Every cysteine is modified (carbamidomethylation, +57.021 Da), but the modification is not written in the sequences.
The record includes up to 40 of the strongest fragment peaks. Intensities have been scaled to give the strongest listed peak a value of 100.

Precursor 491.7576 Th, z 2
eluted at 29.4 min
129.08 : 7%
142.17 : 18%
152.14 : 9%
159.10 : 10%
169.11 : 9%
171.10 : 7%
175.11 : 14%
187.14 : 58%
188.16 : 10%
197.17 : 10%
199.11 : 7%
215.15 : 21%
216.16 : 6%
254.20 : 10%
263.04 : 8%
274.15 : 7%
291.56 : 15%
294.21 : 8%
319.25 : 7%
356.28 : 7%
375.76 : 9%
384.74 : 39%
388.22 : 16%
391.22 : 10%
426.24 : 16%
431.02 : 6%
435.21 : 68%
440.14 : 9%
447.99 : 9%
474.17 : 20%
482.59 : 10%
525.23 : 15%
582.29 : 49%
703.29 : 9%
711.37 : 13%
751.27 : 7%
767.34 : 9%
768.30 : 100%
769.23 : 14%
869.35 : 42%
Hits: {"LTGEGHNVR": "99%"}
Elemental formula: C40H67N15O14
Monoisotopic mass: 981.4992 Da
Matched intensity: 76%
Observed mass: 981.501 Da
Residues whose order the peaks leave open: none
Peak assignments:
175.11: y1
187.14: a2
197.17: b2-18
215.15: b2
254.20: b3-18
263.04: y4^2
274.15: y2
291.56: y5^2
356.28: y6^2
384.74: y7^2
388.22: y3
426.24: y8-18^2
435.21: y8^2
440.14: b5-18
482.59: precursor-18^2
525.23: y4
582.29: y5
711.37: y6
751.27: y7-17
768.30: y7
769.23: y7+i
869.35: y8

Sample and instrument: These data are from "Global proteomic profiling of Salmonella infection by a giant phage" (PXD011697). Species of origin: Salmonella phage SPN3US. Conditions of this sample: material: cells; medium: M9CA medium with glucose. Digest: trypsin. Mass spectrometer used: Orbitrap Fusion Lumos. Fragment masses are of low resolution, good to about 0.5 m/z.